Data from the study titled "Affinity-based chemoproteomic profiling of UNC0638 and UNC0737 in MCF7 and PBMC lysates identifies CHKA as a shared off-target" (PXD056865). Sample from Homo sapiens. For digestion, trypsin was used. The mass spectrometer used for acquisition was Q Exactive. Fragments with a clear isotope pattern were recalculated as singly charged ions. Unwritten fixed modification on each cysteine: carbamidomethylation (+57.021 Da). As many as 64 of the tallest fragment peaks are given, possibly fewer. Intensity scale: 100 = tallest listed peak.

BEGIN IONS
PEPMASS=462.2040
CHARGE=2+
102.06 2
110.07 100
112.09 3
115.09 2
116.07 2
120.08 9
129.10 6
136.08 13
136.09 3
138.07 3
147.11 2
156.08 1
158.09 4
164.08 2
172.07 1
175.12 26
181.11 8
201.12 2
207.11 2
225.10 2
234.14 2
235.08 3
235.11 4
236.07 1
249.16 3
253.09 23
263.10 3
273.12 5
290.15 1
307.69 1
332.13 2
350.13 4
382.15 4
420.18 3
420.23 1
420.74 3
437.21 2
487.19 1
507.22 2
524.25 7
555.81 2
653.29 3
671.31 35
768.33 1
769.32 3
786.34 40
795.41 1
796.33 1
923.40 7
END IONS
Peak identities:
- 175.12: y1 +R
- 290.15: y2 +D
- 437.21: y3 +F
- 524.25: y4 +S
- 671.31: y5 +F
- 786.34: y6 +D
- 253.09: b2 +HD
- 487.19: b4 +FS
- 158.09: y1-NH3
- 273.12: y2-NH3
- 507.22: y4-NH3
- 768.33: y6-H2O
- 769.32: y6-NH3
- 235.08: b2-H2O
- 382.15: b3-H2O
- 225.10: a2
- 923.40: prec
- 207.11: internal FS-CO
- 235.11: internal FS
- 263.10: internal DF
- 332.13: internal DFS-H2O
- 350.13: internal DFS
- 110.07: immonium H
- 112.09: immonium R-NH3
- 120.08: immonium F
Peptide matches:
  HDFSFDR	very strong
Mods: none | Monoisotopic mass: 922.3933 Da | Explained intensity: 81% | Bond coverage: 6 of 6 | Taxon: Homo sapiens